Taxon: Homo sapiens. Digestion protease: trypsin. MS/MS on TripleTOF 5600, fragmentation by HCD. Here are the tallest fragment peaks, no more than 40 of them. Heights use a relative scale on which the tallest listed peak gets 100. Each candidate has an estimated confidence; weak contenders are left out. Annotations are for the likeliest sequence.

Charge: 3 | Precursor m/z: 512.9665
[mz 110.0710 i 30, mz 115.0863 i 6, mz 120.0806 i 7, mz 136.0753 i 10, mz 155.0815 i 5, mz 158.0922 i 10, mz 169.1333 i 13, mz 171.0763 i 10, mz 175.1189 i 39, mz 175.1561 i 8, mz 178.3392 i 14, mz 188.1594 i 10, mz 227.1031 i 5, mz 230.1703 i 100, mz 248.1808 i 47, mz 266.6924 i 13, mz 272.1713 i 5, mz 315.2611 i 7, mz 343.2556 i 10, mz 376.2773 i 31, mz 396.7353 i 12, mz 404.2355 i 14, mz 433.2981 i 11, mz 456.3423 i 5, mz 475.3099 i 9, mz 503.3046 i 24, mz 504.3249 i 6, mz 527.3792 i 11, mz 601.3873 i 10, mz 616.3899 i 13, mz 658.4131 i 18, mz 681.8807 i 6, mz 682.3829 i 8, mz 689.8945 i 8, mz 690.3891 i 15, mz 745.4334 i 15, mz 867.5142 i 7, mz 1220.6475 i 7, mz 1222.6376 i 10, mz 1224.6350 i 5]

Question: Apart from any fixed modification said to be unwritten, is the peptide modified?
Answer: Yes. Reportable: a TMT 6/10/11-plex tag on the N-terminus and a TMT 6/10/11-plex tag on K8.

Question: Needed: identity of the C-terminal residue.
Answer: Arginine [R].

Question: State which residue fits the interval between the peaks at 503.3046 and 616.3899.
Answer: The gap is 113.0853, which matches leucine or isoleucine (L/I), residue mass 113.0841.

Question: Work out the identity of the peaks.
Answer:
m/z 158.09: y1-NH3
m/z 175.12: y1
m/z 230.17: cleaved tag
m/z 266.69: y2²⁺
m/z 396.74: y4²⁺
m/z 404.24: b2
m/z 475.31: a3
m/z 503.30: b3
m/z 616.39: b4
m/z 745.43: b5

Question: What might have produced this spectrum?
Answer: [TMT6plex]-SSVLEMEK[TMT6plex]R - very strong

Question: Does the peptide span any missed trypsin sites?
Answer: 1: after K8.

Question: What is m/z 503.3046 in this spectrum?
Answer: m/z 503.3046 represents b3, namely the first 3 residues (SSV), charge 1+.

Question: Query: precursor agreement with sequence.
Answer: We calculate m/z 512.9655, so the error is +1.9 ppm.

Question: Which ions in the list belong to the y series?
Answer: y1, y2 and y4.